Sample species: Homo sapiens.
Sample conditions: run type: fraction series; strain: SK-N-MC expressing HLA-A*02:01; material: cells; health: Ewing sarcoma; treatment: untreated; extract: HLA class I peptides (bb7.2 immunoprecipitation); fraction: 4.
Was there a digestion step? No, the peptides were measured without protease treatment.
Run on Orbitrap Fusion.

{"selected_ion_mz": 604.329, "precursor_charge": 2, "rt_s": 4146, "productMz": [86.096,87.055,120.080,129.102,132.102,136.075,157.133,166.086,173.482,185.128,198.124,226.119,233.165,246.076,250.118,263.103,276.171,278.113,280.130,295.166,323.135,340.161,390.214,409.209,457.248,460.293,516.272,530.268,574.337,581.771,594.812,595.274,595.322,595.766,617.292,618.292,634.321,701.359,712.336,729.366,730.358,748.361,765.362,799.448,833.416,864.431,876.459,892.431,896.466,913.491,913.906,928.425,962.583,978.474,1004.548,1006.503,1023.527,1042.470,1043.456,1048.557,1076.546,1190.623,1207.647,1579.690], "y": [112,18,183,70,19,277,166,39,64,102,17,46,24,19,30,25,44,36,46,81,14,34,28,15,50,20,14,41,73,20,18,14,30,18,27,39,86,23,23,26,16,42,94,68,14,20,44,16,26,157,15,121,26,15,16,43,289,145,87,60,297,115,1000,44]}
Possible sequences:
1. ALFKNPQNYL	confident
Modified residues: none
Formula: C57H86N14O15
Calculated mass: 1206.6397 Da
Bonds covered: 7 of 9
Source protein: Ras-associated and pleckstrin homology domains-containing protein 1 (RAPH1, Q70E73)
Marked peaks: [(132.102, "y1+"), (295.166, "y2+"), (409.209, "y3+"), (634.321, "y5+"), (748.361, "y6+"), (876.459, "y7+"), (1023.527, "y8+"), (185.128, "b2+"), (460.293, "b4+"), (574.337, "b5+"), (799.448, "b7+"), (913.491, "b8+"), (457.248, "b8++"), (1076.546, "b9+"), (617.292, "y5-NH3+"), (1006.503, "y8-NH3+"), (896.466, "b8-NH3+"), (530.268, "b9-NH3++"), (157.133, "a2+"), (1048.557, "a9+"), (595.322, "p-H2O++"), (1207.647, "p+"), (198.124, "PQ-CO internal"), (226.119, "PQ internal"), (250.118, "NY-CO internal"), (276.171, "FK internal"), (278.113, "NY internal"), (340.161, "NPQ internal"), (390.214, "FKN internal"), (86.096, "imm. L/I"), (87.055, "imm. N"), (120.080, "imm. F"), (136.075, "imm. Y")]